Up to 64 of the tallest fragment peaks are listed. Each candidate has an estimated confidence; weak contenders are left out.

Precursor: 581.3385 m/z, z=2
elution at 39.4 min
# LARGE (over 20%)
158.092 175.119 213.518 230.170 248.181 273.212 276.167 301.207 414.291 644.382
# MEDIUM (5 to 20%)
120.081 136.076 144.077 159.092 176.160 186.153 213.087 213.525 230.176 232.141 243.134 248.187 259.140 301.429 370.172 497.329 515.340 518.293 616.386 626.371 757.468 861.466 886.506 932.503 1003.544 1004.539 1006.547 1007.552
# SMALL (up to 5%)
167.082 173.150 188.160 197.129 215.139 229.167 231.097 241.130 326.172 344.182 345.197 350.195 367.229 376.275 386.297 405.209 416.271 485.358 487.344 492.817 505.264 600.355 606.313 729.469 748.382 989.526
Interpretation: (+229.16)-ALTELETR [almost certain]
Monoisotopic mass: 1160.6604 Da | Matched intensity: 62% | Protein match: Centrosomal protein of 120 kDa (Cep120, Q7TSG1) | Protein's organism: Mus musculus | Neutral mass: 1160.662 Da | Order taken from the database: none
Annotation: 158.09 y1-NH3 | 175.12 y1 | 197.13 int LT-H2O | 213.09 int TE-H2O | 215.14 int LT | 230.17 whole tag | 231.10 int TE | 243.13 int EL | 259.14 y2-NH3 | 273.21 a1 | 276.17 y2 | 301.21 b1 | 326.17 int LTE-H2O | 344.18 int LTE | 386.30 a2 | 405.21 y3 | 414.29 b2 | 487.34 a3 | 497.33 b3-H2O | 515.34 b3 | 518.29 y4 | 616.39 a4 | 626.37 b4-H2O | 644.38 b4 | 729.47 a5 | 748.38 y6 | 757.47 b5 | 861.47 y7 | 886.51 b6

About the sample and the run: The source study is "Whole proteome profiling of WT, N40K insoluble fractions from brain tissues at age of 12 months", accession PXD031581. Species sampled: Mus musculus. Experimental condition: run type: fraction series; material: hippocampus; time: 12 months of age; extract: RIPA-insoluble fraction (8 M urea, 2% SDS); tmt mix: wild type and N40K transgenic; fraction: 35. Enzyme used for proteolysis: trypsin. For these measurements the instrument was Q Exactive HF and fragmentation was done by HCD.